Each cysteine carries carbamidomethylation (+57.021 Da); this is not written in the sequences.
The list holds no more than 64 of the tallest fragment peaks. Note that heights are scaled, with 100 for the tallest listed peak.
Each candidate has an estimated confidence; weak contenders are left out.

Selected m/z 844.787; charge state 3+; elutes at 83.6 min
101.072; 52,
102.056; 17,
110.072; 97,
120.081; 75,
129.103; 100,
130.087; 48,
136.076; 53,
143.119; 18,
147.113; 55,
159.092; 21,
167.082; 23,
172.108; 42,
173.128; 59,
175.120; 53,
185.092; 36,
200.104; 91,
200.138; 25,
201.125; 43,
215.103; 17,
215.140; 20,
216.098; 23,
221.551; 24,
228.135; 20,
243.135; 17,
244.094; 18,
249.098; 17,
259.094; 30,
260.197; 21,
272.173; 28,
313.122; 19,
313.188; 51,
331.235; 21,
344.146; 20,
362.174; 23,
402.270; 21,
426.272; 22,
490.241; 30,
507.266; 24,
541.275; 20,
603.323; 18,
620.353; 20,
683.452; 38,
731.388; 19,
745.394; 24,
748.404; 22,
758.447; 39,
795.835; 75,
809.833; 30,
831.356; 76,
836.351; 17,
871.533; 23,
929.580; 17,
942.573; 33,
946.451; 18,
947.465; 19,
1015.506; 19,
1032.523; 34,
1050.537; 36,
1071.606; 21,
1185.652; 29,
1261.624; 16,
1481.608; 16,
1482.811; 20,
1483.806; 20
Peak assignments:
- y1, 147.11
- y2, 260.20
- y3, 331.24
- y4, 402.27
- y7, 758.45
- y8, 871.53
- y9, 942.57
- y10, 1071.61
- y11, 1185.65
- y14, 1482.81
- b4, 507.27
- b5, 620.35
- b6, 748.40
- b9, 1050.54
- b13++, 731.39
- y1-H2O, 129.10
- y1-NH3, 130.09
- b2-NH3, 249.10
- b4-NH3, 490.24
- b5-NH3, 603.32
- b9-H2O, 1032.52
- a1, 101.07
- immonium E, 102.06
- immonium H, 110.07
- y14 isotope, 1483.81
Ranking:
#1 QHLQIQSSQPSLNEAIQ(deam)NLAAIK: 50%
#2 QHLQIQSSQPSLNEAIQN(deam)LAAIK: 45%
Protein match: Glycine N-acyltransferase (GLYAT, Q6IB77); Location: 100-122; Protein's organism: Homo sapiens

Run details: Sample: Homo sapiens. Sample details: material: liver tissue; method: LC-MS/MS, Q Exactive HF. The digest was prepared with trypsin. Fragmentation was carried out by HCD.